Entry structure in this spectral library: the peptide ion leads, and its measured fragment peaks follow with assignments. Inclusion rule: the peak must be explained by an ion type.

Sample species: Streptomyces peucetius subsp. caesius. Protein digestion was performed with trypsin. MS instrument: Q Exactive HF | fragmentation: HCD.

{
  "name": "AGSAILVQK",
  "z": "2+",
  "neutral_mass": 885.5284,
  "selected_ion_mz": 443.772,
  "ions": [[671.447, 83, "y6"], [600.410, 204, "y5"], [487.329, 253, "y4"], [399.247, 95, "y8-H2O++"], [374.241, 199, "y3"], [370.738, 76, "y7-H2O++"], [287.134, 73, "b4"], [275.172, 243, "y2"], [269.125, 164, "b4-H2O"], [258.145, 187, "y2-NH3"], [257.162, 161, "y2-H2O"], [216.099, 126, "b3"], [198.087, 164, "b3-H2O"], [147.113, 245, "y1"], [130.087, 91, "y1-NH3"], [129.103, 289, "y1-H2O"], [129.067, 263, "b2"], [101.072, 251, "a2"], [86.097, 1000, "imm L/I"], [84.081, 249, "imm K-NH3"], [84.045, 110, "imm Q-NH3"], [72.082, 172, "imm V"]]
}
Reliability: almost certain

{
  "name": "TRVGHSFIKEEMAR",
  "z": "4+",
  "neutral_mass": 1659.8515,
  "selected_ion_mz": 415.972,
  "ions": [[763.378, 313, "y6"], [702.359, 415, "y12++"], [635.278, 329, "y5"], [551.301, 125, "b5"], [506.238, 219, "y4"], [414.245, 283, "b4"], [393.205, 108, "b7++"], [384.196, 137, "b7-H2O++"], [377.196, 376, "y3"], [319.671, 201, "b6++"], [310.666, 159, "b6-H2O++"], [276.155, 196, "b5++"], [258.154, 127, "b2"], [246.156, 482, "y2"], [240.147, 528, "b2-H2O"], [229.131, 149, "y2-NH3"], [175.119, 1000, "y1"], [158.093, 217, "y1-NH3"], [120.081, 264, "imm F"]]
}
Reliability: almost certain

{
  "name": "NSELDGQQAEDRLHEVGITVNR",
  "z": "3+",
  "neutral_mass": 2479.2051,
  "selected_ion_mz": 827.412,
  "ions": [[1140.075, 98, "y20++"], [1075.558, 372, "y19++"], [1067.040, 137, "y19-NH3++"], [1024.557, 81, "y9"], [1019.006, 1000, "y18++"], [1010.502, 317, "y18-NH3++"], [1010.008, 85, "y18-H2O++"], [961.498, 609, "y17++"], [932.985, 116, "y16++"], [887.503, 214, "y8"], [868.959, 135, "y15++"], [860.444, 100, "y15-NH3++"], [804.927, 276, "y14++"], [769.909, 119, "y13++ isotope"], [769.414, 82, "y13++"], [758.457, 298, "y7"], [717.372, 73, "y19+++"], [705.384, 120, "y12++ isotope"], [704.888, 119, "y12++"], [659.389, 212, "y6"], [647.377, 346, "y11++"], [489.279, 85, "y4"], [426.201, 108, "b4-H2O"], [331.125, 740, "b3"], [314.099, 142, "b3-NH3"], [313.115, 289, "b3-H2O"], [251.151, 84, "int LH"], [217.083, 87, "int SE"], [215.139, 95, "int IT"], [202.083, 873, "b2"], [185.056, 188, "b2-NH3"], [184.072, 106, "b2-H2O"], [175.119, 482, "y1"], [174.088, 200, "a2"]]
}
Reliability: almost certain